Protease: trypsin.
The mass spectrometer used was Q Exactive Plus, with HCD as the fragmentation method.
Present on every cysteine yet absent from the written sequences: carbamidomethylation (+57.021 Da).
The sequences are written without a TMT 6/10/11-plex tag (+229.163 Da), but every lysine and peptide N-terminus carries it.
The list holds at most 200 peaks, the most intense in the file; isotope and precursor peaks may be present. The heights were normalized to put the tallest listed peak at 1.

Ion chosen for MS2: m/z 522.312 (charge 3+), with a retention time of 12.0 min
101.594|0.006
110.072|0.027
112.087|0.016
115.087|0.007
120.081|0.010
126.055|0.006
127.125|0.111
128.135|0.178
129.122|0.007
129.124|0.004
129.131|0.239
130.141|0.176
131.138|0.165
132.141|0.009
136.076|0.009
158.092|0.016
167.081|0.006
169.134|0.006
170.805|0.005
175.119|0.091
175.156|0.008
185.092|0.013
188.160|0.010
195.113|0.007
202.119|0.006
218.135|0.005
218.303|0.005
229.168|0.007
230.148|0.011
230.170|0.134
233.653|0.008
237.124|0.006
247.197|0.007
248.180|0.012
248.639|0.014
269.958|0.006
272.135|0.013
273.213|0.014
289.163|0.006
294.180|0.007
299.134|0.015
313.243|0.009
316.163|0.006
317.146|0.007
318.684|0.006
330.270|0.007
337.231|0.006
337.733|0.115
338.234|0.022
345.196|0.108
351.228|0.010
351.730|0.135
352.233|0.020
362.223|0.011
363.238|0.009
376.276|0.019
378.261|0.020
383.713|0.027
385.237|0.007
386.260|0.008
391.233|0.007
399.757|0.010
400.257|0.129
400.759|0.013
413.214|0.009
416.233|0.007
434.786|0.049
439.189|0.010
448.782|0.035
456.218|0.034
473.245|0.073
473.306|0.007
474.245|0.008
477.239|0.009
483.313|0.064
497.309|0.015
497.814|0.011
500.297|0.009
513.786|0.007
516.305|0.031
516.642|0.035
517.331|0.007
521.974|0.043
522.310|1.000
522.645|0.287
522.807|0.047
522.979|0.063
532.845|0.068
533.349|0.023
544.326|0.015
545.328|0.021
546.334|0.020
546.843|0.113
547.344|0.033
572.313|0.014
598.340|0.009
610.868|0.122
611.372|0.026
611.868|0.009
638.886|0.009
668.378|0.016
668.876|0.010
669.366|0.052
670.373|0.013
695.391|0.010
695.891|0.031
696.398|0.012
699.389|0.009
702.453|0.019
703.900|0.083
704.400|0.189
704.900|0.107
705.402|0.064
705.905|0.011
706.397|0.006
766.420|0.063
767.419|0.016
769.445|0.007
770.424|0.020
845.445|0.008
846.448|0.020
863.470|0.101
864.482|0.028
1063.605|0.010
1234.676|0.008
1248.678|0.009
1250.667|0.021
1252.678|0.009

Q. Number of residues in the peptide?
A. 10 residues long.

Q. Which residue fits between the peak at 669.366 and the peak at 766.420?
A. The peaks are 97.054 apart, matching proline (P) with residue mass 97.053.

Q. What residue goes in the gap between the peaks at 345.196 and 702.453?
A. The two peaks differ by 357.257; this matches lysine (K) with a TMT 6/10/11-plex tag, residue mass 357.258.

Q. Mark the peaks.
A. 175.119 = y1+; 289.163 = y2+; 473.245 = y4+; 237.124 = y4++; 572.313 = y5+; 669.366 = y6+; 766.420 = y7+; 383.713 = y7++; 863.470 = y8+; 610.868 = y9++; 345.196 = b1+; 702.453 = b2+; 351.730 = b2++; 400.257 = b3++; 448.782 = b4++; 497.309 = b5++; 546.843 = b6++; 638.886 = b8++; 158.092 = y1-NH3+; 272.135 = y2-NH3+; 456.218 = y4-NH3+; 846.448 = y8-NH3+; 516.305 = parent-H2O+++; 522.310 = parent+++; 167.081 = PS-H2O internal; 185.092 = PS internal; 195.113 = PP internal; 294.180 = PPV internal; 299.134 = PSN internal; 391.233 = PPPV internal; 112.087 = Imm-R-NH3; 230.170 = intact tag; 127.125 = tag reporter; 128.135 = tag reporter; 129.131 = tag reporter; 130.141 = tag reporter; 131.138 = tag reporter; 132.141 = tag reporter isotope; 352.233 = b2++ isotope; 400.759 = b3++ isotope; 474.245 = y4+ isotope; 497.814 = b5++ isotope; 516.642 = parent-H2O+++ isotope; 522.645 = parent+++ isotope; 522.979 = parent+++ 2nd isotope; 547.344 = b6++ isotope; 611.372 = y9++ isotope; 611.868 = y9++ 2nd isotope; 670.373 = y6+ isotope; 767.419 = y7+ isotope

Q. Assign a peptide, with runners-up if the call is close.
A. DKPPPVPSNR
Match probability: 0.99

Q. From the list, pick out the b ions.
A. b1, b2, b3, b4, b5, b6 and b8.